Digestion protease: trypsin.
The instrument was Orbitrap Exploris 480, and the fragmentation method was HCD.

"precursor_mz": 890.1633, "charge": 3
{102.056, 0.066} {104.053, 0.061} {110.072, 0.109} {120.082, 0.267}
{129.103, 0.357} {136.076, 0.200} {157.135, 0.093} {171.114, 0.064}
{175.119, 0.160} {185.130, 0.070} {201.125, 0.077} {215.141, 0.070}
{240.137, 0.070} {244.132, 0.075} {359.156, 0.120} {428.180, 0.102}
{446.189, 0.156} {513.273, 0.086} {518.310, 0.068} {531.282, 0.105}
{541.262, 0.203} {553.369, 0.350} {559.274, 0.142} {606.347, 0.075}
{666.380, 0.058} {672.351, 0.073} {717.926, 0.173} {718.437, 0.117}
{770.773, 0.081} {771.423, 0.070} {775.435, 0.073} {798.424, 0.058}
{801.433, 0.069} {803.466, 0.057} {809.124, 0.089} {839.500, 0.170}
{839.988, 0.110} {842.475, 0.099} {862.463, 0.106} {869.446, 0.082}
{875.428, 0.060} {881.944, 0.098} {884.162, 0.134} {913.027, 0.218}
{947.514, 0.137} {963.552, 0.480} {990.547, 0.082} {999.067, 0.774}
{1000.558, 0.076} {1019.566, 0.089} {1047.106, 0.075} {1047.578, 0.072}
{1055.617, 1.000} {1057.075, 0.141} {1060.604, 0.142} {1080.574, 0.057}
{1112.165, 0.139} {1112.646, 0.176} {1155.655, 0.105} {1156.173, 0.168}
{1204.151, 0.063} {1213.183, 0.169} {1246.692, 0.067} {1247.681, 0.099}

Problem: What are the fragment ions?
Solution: 175.119 [y1]; 553.369 [y10++]; 717.926 [y13++]; 775.435 [y14++]; 839.500 [y15++]; 913.027 [y16++]; 963.552 [y17++]; 999.067 [y18++]; 1055.617 [y19++]; 1112.165 [y20++]; 1155.655 [y21++]; 1213.183 [y22++]; 809.124 [y22+++]; 244.132 [b3]; 359.156 [b4]; 446.189 [b5]; 559.274 [b6]; 672.351 [b7]; 1247.681 [b24++]; 990.547 [y18-NH3++]; 1047.106 [y19-NH3++]; 1204.151 [y22-H2O++]; 428.180 [b5-H2O]; 541.262 [b6-H2O]; 531.282 [a6]; 884.162 [parent-H2O+++]; 157.135 [internal IA-CO]; 171.114 [internal IG]; 185.130 [internal IA]; 201.125 [internal SI]; 102.056 [Imm-E]; 120.082 [Imm-F]

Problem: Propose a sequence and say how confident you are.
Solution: SGVDSIIATFKDEAEPPRLLAIGLR - 0.99